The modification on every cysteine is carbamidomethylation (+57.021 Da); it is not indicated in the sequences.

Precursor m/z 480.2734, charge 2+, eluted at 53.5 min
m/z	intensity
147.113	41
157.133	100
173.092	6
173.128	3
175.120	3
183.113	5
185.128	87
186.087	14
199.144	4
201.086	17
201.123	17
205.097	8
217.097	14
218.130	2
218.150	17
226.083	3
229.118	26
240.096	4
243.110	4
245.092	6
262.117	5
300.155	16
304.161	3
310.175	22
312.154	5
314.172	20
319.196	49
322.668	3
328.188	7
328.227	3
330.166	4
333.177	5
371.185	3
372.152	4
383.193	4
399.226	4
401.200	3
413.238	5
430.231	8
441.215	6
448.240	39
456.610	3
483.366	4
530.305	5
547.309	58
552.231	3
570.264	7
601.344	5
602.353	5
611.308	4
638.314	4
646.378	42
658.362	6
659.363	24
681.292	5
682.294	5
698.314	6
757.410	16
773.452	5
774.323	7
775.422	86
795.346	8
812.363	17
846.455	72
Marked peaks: 147.113 is y1, 218.150 is y2, 319.196 is y3, 448.240 is y4, 547.309 is y5, 646.378 is y6, 775.422 is y7, 846.455 is y8, 185.128 is b2, 314.172 is b3, 413.238 is b4, 201.123 is y2-NH3, 430.231 is y4-H2O, 757.410 is y7-H2O, 157.133 is a2, 173.092 is internal TA, 199.144 is internal VV, 201.086 is internal AE, 229.118 is internal EV, 300.155 is internal AEV, 310.175 is internal EVV-H2O, 312.154 is internal VET-H2O, 328.188 is internal EVV, 330.166 is internal VET, 399.226 is internal AEVV, 401.200 is internal VETA
Match: LAEVVETAK
Reliability: very high
Formula: C42H74N10O15; Monoisotopic mass: 958.5335 Da; Mass error: -1.3 ppm; Intensity explained: 77%; Cleavages seen: 8 of 8; Protein match: Small ribosomal subunit protein uS17 (rpsQ, Q6MJ23); Termini: one end was not made by the enzyme; Residues whose order the peaks leave open: none

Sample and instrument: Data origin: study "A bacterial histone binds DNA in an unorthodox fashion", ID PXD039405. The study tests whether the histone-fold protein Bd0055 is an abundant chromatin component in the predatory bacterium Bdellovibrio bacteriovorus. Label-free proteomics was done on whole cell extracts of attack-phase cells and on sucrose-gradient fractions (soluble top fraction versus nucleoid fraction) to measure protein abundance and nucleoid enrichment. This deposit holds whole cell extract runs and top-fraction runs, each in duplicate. Sample conditions: organism: Bdellovibrio bacteriovorus; material: cells; extract: whole cell extract; method: Q Exactive, HCD, 120 min gradient. Protease: trypsin. Fragmented by HCD.